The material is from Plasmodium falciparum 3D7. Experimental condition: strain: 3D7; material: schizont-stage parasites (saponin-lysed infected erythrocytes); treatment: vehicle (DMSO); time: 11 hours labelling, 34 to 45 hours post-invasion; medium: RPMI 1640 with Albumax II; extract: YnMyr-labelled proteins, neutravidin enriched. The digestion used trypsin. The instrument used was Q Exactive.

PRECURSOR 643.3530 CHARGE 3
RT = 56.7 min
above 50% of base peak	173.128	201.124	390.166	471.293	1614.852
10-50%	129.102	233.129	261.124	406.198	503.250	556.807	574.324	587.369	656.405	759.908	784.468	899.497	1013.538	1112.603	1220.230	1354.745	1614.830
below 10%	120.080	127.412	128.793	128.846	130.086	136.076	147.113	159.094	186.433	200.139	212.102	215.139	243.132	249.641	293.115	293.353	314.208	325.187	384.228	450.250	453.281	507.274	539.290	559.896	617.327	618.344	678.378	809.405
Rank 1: SLLPYEIVNN(deam)QGKPNIK (confidence 0.98)
Chemical formula: C87H142N22O27; Mass error: -2.2 ppm; Matched intensity: 86%; Cleavages seen: 10 of 16; Species: Plasmodium falciparum; Neutral mass: 1927.037 Da; Order not shown by the fragments: S1-L2, P4-Y5, E6-I7, G12-K13, P14-I16
Ions assigned: y1 = 147.113 | y4 = 471.293 | y6 = 656.405 | y7 = 784.468 | y8 = 899.497 | y8(2+) = 450.250 | y9 = 1013.538 | y9(2+) = 507.274 | y10 = 1112.603 | y10(2+) = 556.807 | y12 = 1354.745 | y14 = 1614.852 | b2 = 201.124 | b3 = 314.208 | b5 = 574.324 | y1-H2O = 129.102 | y1-NH3 = 130.086 | y4-H2O = 453.281 | y7-NH3(2+) = 384.228 | a2 = 173.128 | internal PN = 212.102 | internal EI-CO = 215.139 | internal PY-CO = 233.129 | internal EI = 243.132 | internal PY = 261.124 | internal YE = 293.115 | internal PNI = 325.187 | internal PYE = 390.166 | internal YEI = 406.198 | internal LPYE = 503.250 | imm(Y) = 136.076